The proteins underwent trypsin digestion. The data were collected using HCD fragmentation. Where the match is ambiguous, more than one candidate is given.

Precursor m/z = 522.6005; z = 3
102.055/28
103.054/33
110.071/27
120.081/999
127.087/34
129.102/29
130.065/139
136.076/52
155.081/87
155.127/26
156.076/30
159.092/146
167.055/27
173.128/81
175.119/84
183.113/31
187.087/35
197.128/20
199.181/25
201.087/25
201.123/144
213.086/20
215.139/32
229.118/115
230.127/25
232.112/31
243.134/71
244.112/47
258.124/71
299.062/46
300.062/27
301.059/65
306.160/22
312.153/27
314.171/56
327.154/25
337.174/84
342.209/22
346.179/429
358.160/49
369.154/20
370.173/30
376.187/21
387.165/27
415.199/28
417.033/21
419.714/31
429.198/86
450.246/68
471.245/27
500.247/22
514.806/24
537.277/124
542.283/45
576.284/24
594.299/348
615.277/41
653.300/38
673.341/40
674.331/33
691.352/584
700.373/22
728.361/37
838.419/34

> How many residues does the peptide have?
It contains 14 residues.

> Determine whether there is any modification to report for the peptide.
No, there is none to report.

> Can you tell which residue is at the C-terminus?
Residue: arginine (R).

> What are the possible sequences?
LDLEAWFPGSGAFR - confident

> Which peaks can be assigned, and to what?
175.119 (y1), 450.246 (y4), 537.277 (y5), 594.299 (y6), 691.352 (y7), 346.179 (y7 2+), 838.419 (y8), 419.714 (y8 2+), 229.118 (b2), 471.245 (b4), 542.283 (b5), 728.361 (b6), 576.284 (y6-H2O), 673.341 (y7-H2O), 674.331 (y7-NH3), 337.174 (y7-H2O 2+), 201.123 (a2), 127.087 (PG-CO internal), 155.081 (PG internal), 201.087 (EA internal), 215.139 (LE-CO internal), 230.127 (AW-CO internal), 243.134 (LE internal), 258.124 (AW internal), 314.171 (LEA internal), 358.160 (DLE internal), 369.154 (EAW-H2O internal), 370.173 (PGSGA internal), 387.165 (EAW internal), 429.198 (DLEA internal), 500.247 (LEAW internal), 102.055 (immonium E), 120.081 (immonium F), 159.092 (immonium W)

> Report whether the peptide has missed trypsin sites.
No.

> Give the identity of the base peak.
m/z 120.081: immonium F, the immonium ion of phenylalanine.